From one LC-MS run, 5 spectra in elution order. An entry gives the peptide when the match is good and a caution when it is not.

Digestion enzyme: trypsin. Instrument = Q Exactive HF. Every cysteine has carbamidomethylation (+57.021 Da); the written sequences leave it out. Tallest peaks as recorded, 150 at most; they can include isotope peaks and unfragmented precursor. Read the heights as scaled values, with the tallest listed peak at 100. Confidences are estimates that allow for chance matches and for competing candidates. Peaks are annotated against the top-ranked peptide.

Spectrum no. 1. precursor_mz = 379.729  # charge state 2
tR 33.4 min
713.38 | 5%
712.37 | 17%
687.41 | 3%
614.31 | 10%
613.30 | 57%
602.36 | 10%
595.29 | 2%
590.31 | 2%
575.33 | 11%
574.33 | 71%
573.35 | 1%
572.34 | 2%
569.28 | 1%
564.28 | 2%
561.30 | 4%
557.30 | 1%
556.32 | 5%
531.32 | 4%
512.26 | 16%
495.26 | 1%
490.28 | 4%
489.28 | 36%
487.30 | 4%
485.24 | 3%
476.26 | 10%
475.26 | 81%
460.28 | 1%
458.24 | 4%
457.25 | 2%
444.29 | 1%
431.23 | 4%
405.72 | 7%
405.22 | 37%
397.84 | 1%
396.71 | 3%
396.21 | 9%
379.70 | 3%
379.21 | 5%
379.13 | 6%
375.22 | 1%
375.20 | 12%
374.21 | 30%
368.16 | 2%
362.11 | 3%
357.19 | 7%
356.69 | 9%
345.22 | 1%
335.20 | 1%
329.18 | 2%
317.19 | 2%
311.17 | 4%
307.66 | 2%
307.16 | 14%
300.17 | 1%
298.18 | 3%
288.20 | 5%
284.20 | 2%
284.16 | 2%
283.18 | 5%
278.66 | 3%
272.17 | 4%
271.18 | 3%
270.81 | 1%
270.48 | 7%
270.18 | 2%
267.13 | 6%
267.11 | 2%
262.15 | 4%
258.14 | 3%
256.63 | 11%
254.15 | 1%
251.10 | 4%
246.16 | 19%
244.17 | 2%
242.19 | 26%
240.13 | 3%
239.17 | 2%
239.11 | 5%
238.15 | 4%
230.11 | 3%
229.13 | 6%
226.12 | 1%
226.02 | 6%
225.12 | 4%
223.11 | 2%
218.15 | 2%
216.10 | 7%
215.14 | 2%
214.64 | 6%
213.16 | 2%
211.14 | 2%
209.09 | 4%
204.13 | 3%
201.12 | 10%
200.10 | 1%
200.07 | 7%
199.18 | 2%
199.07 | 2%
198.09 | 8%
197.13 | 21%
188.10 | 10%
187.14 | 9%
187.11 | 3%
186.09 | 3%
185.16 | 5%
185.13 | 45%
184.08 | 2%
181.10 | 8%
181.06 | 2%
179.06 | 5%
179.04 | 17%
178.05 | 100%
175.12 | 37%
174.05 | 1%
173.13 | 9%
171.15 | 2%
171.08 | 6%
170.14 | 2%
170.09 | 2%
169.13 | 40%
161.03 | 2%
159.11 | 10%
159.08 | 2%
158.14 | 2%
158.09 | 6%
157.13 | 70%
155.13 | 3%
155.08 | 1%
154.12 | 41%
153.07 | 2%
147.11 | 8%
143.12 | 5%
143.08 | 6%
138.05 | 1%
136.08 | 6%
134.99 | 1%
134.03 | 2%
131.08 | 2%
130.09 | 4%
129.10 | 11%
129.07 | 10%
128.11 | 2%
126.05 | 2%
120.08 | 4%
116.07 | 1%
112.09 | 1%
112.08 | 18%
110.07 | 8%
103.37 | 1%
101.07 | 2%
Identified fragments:
112.09 → imm R-NH3
157.13 → a2+
158.09 → y1-NH3+
158.14 → a2+ isotope
175.12 → y1+
185.13 → b2+
200.10 → GAA internal
229.13 → y2-NH3+
230.11 → TGA internal
240.13 → VTG-H2O internal
246.16 → y2+
258.14 → VTG internal
278.66 → y6-H2O++
284.20 → b3+
300.17 → y3-NH3+
317.19 → y3+
335.20 → y7-H2O++
374.21 → y4+
375.22 → y4+ isotope
457.25 → y5-H2O+
458.24 → y5-NH3+
475.26 → y5+
476.26 → y5+ isotope
556.32 → y6-H2O+
557.30 → y6-NH3+
574.33 → y6+
575.33 → y6+ isotope
687.41 → y7+
Leading candidate: ALVTGAAR - confident
Further peaks fit a co-eluting peptide: NTIPVTHEAR, charge 3, m/z 379.87; its peaks: b2+ 216.10, b3+ 329.18, y3+ 375.20, y4+ 512.26, y5+ 613.30, y6+ 712.37

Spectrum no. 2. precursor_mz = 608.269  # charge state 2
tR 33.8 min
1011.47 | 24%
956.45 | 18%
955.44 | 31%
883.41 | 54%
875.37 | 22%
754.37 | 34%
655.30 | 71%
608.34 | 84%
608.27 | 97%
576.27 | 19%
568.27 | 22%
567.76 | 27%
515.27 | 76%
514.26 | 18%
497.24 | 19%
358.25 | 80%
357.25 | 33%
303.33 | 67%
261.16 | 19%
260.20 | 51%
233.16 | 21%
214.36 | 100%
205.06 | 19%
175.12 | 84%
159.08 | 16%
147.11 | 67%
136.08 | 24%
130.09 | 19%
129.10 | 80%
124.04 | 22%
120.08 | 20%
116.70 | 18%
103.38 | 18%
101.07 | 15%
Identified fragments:
101.07 → imm Q
136.08 → imm Y
175.12 → y1+
205.06 → b2+
497.24 → y8-H2O++
576.27 → precursor-CH4SO++
608.27 → precursor++
655.30 → y5+
754.37 → y6+
883.41 → y7+
1011.47 → y8+
Leading candidate: GM(ox)QEVYTSER - probable

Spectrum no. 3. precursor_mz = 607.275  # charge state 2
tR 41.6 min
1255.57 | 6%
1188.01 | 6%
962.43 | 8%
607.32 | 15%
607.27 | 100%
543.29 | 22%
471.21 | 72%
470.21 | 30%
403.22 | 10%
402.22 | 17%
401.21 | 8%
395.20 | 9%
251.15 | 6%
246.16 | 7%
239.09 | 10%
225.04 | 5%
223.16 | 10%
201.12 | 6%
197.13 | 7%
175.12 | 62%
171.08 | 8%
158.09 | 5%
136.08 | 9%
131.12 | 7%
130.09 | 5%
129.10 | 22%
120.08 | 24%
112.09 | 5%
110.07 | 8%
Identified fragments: none
Leading candidate: no reliable match

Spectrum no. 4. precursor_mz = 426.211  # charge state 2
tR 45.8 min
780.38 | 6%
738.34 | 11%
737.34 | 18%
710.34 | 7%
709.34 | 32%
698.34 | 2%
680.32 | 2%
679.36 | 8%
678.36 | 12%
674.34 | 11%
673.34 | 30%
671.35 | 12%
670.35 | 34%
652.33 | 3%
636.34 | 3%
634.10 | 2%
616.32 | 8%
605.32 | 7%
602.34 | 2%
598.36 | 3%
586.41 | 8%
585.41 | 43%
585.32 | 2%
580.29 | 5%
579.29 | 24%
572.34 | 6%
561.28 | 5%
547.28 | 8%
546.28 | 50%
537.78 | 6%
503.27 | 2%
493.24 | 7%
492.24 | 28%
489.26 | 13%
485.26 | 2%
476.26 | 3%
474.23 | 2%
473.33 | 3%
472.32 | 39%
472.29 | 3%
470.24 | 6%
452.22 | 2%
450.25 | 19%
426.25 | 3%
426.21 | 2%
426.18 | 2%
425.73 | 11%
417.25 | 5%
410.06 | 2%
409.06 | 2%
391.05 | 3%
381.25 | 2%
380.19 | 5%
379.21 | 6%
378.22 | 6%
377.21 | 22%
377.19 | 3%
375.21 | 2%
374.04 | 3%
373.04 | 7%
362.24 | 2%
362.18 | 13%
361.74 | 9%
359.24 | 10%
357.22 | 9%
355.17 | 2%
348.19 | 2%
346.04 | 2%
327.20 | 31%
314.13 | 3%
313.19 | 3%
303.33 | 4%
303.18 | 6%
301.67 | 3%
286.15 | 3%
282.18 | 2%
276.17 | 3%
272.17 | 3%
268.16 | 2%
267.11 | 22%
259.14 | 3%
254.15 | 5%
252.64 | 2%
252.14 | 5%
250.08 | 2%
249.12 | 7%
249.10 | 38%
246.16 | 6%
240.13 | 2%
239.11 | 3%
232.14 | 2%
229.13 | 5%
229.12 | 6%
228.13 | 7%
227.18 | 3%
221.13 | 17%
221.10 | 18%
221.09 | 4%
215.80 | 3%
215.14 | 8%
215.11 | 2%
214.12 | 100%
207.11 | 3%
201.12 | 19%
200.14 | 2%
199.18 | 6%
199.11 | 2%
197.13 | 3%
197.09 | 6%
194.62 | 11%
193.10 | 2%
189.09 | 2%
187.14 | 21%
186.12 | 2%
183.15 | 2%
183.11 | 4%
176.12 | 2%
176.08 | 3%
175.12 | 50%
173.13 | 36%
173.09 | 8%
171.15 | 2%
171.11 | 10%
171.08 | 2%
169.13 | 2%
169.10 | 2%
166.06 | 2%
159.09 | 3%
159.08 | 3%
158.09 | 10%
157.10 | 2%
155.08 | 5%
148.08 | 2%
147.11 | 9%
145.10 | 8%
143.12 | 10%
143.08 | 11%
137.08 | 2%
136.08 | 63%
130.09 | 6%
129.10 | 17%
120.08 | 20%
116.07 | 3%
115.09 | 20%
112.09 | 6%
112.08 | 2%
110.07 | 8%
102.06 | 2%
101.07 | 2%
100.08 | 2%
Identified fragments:
101.07 → imm Q
112.09 → imm R-NH3
115.09 → a2+
136.08 → imm Y
137.08 → imm Y isotope
143.08 → b2+
158.09 → y1-NH3+
159.09 → imm W
175.12 → y1+
176.12 → y1+ isotope
286.15 → y2-NH3+
303.18 → y2+
355.17 → y5++
426.21 → precursor++
489.26 → y3+
546.28 → y4+
547.28 → y4+ isotope
709.34 → y5+
710.34 → y5+ isotope
780.38 → y6+
Leading candidate: AAYGWQR - probable

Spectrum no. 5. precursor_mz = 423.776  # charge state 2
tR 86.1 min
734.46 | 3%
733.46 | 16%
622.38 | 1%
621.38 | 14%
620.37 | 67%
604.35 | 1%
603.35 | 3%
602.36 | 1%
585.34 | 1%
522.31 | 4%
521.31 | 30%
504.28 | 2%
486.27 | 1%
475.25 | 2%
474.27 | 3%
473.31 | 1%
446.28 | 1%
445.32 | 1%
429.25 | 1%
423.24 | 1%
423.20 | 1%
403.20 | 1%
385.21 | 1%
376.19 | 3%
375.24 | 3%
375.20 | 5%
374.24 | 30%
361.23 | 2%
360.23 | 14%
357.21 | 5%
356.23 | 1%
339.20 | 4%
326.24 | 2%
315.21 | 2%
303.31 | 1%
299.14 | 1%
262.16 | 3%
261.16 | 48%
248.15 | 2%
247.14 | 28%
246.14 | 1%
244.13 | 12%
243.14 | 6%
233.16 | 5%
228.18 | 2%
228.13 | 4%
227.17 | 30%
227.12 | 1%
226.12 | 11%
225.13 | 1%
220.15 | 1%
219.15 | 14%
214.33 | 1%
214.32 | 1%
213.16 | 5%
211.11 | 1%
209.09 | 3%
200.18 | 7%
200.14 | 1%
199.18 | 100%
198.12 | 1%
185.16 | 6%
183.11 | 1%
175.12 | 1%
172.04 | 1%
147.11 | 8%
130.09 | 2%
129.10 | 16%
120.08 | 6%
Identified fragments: none
Leading candidate: no reliable match